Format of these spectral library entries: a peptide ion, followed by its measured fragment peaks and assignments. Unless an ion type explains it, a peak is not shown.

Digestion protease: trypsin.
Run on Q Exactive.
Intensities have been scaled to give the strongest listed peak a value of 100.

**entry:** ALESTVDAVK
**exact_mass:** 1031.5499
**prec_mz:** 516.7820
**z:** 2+
No.|mz|Relative %|Ion
1|72.082|10|imm(V)
2|74.061|2|imm(T)
3|84.045|7|imm(E-H2O)
4|84.082|9|imm(K-NH3)
5|86.097|71|imm(L/I)
6|102.055|7|imm(E)
7|129.103|11|y1-H2O
8|130.087|5|y1-NH3
9|147.113|12|y1
10|157.134|100|a2
11|173.129|1|int(TV-CO)
12|185.129|36|b2
13|201.124|5|int(TV)
14|215.139|12|int(LE-CO)
15|243.134|4|int(LE)
16|246.182|4|y2
17|286.140|1|int(VDA)
18|316.151|1|int(TVD)
19|317.218|8|y3
20|432.246|9|y4
21|531.315|4|y5
22|632.362|5|y6
23|719.394|15|y7
24|830.426|6|y8-H2O
25|848.437|14|y8
END
ID confidence: 99%